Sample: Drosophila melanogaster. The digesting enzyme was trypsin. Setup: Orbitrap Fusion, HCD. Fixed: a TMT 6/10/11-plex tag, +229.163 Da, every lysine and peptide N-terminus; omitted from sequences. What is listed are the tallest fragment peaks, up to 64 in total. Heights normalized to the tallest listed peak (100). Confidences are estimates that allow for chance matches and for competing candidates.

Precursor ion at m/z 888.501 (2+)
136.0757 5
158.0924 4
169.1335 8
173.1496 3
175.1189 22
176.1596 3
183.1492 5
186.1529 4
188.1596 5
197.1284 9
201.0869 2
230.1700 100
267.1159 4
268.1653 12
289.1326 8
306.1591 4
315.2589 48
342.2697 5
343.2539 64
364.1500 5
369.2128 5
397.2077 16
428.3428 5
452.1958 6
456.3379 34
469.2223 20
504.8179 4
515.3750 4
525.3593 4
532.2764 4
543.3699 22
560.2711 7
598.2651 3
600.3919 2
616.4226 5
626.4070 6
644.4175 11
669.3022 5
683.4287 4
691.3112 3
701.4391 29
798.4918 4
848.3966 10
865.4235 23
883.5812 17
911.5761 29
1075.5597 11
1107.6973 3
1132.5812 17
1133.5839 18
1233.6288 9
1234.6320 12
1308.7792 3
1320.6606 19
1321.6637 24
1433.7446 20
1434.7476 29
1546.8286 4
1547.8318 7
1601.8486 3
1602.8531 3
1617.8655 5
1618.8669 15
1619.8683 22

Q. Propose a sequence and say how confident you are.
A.
1. ILSTGPIPVAEYMR (0.99)

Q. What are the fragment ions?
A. 136.0757 Imm-Y, 158.0924 y1-NH3, 169.1335 int(PV-CO), 175.1189 y1, 197.1284 int(PV), 201.0869 int(AE), 230.1700 tag ion, 268.1653 int(GPI), 289.1326 y2-NH3, 306.1591 y2, 315.2589 a1, 343.2539 b1, 364.1500 int(AEY), 369.2128 int(TGPI), 397.2077 int(PVAE), 428.3428 a2, 452.1958 y3-NH3, 456.3379 b2, 469.2223 y3, 515.3750 a3, 525.3593 b3-H2O, 543.3699 b3, 560.2711 int(PVAEY), 598.2651 y4, 616.4226 a4, 626.4070 b4-H2O, 644.4175 b4, 669.3022 y5, 683.4287 b5-H2O, 691.3112 int(PVAEYM), 701.4391 b5, 798.4918 b6, 848.3966 y7-NH3, 865.4235 y7, 883.5812 a7, 911.5761 b7, 1075.5597 y9, 1107.6973 b9, 1132.5812 y10, 1133.5839 y10+i, 1233.6288 y11, 1234.6320 y11+i, 1320.6606 y12, 1321.6637 y12+i, 1433.7446 y13, 1434.7476 y13+i